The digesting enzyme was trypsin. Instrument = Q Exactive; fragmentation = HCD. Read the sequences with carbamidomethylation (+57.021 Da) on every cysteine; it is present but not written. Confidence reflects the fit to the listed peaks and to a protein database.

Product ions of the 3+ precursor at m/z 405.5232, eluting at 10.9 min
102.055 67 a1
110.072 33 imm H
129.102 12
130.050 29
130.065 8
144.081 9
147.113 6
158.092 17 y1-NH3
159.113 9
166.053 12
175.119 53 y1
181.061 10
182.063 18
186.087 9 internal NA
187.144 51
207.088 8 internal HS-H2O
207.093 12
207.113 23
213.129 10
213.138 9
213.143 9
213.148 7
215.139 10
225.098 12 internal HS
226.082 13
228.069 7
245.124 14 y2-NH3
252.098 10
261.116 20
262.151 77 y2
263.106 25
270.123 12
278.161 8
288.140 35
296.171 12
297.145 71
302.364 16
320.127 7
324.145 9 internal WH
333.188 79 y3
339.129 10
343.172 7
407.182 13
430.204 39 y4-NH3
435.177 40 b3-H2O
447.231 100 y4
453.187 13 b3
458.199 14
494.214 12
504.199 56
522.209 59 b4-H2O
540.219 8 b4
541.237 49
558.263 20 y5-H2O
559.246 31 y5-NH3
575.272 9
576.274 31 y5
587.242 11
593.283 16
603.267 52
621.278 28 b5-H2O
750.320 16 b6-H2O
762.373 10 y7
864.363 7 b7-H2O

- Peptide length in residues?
  Its length is 10 residues.

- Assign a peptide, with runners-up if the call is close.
  EWHSVENASR
P(correct): 99%
Next best: none close

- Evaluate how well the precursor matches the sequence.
  Theory gives m/z 405.5231; the error is then +0.1 ppm.